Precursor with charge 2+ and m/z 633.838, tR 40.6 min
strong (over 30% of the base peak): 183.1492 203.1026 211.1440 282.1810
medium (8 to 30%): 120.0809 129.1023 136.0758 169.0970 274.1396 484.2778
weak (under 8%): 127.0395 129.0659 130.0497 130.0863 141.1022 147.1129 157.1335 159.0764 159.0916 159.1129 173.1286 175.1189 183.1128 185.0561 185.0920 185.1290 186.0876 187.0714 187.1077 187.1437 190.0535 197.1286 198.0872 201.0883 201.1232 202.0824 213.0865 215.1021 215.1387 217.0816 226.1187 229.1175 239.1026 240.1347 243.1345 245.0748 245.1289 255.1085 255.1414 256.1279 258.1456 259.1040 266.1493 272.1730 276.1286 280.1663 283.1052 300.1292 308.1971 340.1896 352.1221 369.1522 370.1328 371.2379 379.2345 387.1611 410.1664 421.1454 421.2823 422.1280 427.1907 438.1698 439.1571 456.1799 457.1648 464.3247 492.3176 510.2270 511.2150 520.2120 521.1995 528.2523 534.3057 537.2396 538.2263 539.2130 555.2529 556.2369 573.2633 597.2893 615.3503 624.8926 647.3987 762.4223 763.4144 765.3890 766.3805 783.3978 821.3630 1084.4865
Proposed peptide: SNGQSVPIPIAPS - very strong, 99%
Mods: none
Calculated mass: 1265.6616 Da
Explained intensity: 45%
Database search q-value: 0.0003
Order taken from the database: S1-N2, S5-V6, P7-I8, P9-I10, P12-S13
Assigned peaks: y2 at 203.1026, PIA internal at 282.1810, y3 at 274.1396, y5 at 484.2778, b3 at 259.1040, b2 at 202.0824, PIP internal at 308.1971, PIPIA internal at 492.3176, b4-NH3 at 370.1328, PIAP internal at 379.2345, y2-H2O at 185.0920, y3-H2O at 256.1279, b8 at 783.3978, b8-H2O at 765.3890, b4-H2O at 369.1522, b6-NH3 at 556.2369, b6-H2O at 555.2529, b4 at 387.1611, PIPI internal at 421.2823, b6 at 573.2633, NGQ internal at 300.1292, b8-NH3 at 766.3805, b5-NH3 at 457.1648, b5-H2O at 456.1799, b2-NH3 at 185.0561

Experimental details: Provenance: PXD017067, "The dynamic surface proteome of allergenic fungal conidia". Cleaved with trypsin. Instrument for these spectra: Q Exactive.